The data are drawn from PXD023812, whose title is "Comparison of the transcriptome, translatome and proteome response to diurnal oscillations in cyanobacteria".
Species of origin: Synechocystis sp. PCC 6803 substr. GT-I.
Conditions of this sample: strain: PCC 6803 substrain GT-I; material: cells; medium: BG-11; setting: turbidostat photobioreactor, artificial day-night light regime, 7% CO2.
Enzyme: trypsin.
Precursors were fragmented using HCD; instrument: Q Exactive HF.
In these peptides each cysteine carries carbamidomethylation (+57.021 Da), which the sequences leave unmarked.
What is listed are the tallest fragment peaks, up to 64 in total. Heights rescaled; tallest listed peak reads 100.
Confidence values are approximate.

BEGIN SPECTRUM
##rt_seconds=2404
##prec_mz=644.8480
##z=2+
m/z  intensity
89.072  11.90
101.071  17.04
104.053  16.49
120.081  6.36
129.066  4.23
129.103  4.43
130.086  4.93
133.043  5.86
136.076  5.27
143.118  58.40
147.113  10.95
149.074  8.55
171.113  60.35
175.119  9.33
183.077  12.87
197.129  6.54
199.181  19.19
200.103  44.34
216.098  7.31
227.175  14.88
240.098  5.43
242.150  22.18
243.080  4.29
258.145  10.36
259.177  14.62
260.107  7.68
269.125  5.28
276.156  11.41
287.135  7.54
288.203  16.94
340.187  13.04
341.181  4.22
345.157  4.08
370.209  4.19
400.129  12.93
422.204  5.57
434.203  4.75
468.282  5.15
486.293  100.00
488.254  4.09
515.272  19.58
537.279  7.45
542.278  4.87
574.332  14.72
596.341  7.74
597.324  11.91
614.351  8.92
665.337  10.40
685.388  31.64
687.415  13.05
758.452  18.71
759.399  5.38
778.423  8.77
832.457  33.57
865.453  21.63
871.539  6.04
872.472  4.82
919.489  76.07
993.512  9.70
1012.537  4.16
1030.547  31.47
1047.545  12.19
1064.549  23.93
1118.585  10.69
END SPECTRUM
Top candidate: GLAQSFAQPLEK (0.99)
Modified residues: none; Monoisotopic mass: 1287.6823 Da; Precursor error: -0.7 ppm; Source protein: histidine kinase (sll1296, P73172); Position in protein: 466-477; Organism: Synechocystis sp.; Residues whose order the peaks leave open: G1-L2, P9-L10
Ions assigned:
* 101.071 = imm Q
* 120.081 = imm F
* 129.103 = y1-H2O
* 130.086 = y1-NH3
* 143.118 = a2
* 147.113 = y1
* 171.113 = b2
* 200.103 = int AQ
* 216.098 = int QS
* 242.150 = b3
* 258.145 = y2-H2O
* 269.125 = int AQS-H2O
* 276.156 = y2
* 287.135 = int AQS
* 340.187 = int PLE
* 370.209 = b4
* 434.203 = int AQSF
* 468.282 = y4-H2O
* 486.293 = y4
* 515.272 = y9-H2O²⁺
* 596.341 = y5-H2O
* 597.324 = y5-NH3
* 614.351 = y5
* 685.388 = y6
* 832.457 = y7
* 919.489 = y8
* 1047.545 = y9
* 1118.585 = y10